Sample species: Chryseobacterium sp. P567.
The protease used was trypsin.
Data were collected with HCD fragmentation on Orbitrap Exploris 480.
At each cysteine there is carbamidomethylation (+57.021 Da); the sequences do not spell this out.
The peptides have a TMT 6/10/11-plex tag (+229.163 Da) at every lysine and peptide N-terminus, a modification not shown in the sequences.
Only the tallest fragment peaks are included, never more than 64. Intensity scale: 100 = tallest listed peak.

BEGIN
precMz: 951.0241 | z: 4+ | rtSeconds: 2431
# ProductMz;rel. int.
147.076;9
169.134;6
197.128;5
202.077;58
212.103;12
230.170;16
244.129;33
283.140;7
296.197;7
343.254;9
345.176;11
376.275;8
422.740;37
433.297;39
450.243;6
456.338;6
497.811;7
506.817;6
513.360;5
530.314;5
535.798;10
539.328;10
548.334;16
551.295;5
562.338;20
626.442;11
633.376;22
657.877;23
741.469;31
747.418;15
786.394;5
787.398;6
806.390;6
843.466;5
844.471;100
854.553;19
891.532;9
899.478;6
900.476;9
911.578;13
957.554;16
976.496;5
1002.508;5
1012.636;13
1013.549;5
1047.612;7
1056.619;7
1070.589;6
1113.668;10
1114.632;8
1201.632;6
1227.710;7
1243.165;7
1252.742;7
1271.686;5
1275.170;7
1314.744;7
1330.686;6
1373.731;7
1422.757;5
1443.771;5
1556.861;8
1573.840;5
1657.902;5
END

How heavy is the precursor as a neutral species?
3800.067 Da, the result of (m/z minus 1.00728) times 4.

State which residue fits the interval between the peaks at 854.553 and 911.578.
Peak-to-peak difference 57.025; matches glycine (G), residue mass 57.021.

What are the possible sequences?
* IIGIDLGTTNSCVAVM[+15.9949]EGKDPVVIPNAEGK - 99%

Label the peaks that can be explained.
169.134: PV-CO internal; 197.128: PV internal; 212.103: PN internal; 230.170: whole tag; 283.140: PNA internal; 296.197: PVV internal; 343.254: b1; 376.275: y1; 422.740: y6++; 433.297: y2; 456.338: b2; 513.360: b3; 530.314: GKD internal; 562.338: y3; 626.442: b4; 633.376: y4; 741.469: b5; 747.418: y5; 844.471: y6; 854.553: b6; 891.532: y13++; 911.578: b7; 957.554: y7; 1056.619: y8; 1070.589: y16-NH3++; 1113.668: b9; 1227.710: b10; 1252.742: y10; 1275.170: b20++; 1314.744: b11; 1422.757: b23++; 1573.840: b13

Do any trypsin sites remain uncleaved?
1; cleavage was missed after K19.